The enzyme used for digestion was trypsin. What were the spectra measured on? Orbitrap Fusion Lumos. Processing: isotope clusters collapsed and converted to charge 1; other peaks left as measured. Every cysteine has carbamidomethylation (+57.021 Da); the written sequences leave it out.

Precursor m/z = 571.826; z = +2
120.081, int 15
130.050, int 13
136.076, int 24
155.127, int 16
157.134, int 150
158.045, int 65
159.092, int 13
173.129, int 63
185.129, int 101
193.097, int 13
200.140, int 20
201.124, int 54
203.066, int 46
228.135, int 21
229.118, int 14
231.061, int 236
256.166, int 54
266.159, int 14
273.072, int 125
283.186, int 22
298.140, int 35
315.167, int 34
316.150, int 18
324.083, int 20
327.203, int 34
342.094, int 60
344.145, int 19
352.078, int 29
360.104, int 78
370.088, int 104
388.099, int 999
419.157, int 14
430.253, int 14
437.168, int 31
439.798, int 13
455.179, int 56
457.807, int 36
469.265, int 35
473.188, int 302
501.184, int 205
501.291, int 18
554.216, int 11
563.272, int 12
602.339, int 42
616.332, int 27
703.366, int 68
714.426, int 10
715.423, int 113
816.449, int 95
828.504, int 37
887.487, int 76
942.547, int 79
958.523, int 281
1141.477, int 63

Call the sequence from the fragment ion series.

Neutral precursor mass: 1141.637 Da, from m/z 571.826 at charge 2+.

y series, reading in from the C-terminus, initial value water plus a proton (19.018):
y1 155.127: +136.109 = K(+8.01)
y2 283.186: +128.059 = Q
y3 469.265: +186.079 = W
y4 616.332: +147.067 = F
y5 703.366: +87.034 = S
y6 816.449: +113.083 = L/I
y7 887.487: +71.038 = A
y8 958.523: +71.036 = A
MH+ minus the last y ion: 184.12 = a gap (could be A + L/I, in either order)

b-ion series, N-terminus onward, starting at 1.007 (a proton):
b2 185.129: +184.122 = a gap (could be A + L/I, in either order)
b3 256.166: +71.037 = A
b4 327.203: +71.037 = A

Together the steps give <gap 184.122>AALSFWQK[Label:13C(6)15N(2)], with each open stretch written as its mass. L is written for L/I.

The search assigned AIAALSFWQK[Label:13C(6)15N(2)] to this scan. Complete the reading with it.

184.122 = AI (calculated 184.121)
The peptide's calculated mass is 1141.638 Da.

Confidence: secure, 99%
Peak assignments:
120.081: immonium F
155.127: y1
157.134: a2
159.092: immonium W
185.129: b2
256.166: b3
266.159: y2-NH3
283.186: y2
327.203: b4
469.265: y3
616.332: y4
703.366: y5
816.449: y6
887.487: y7
958.523: y8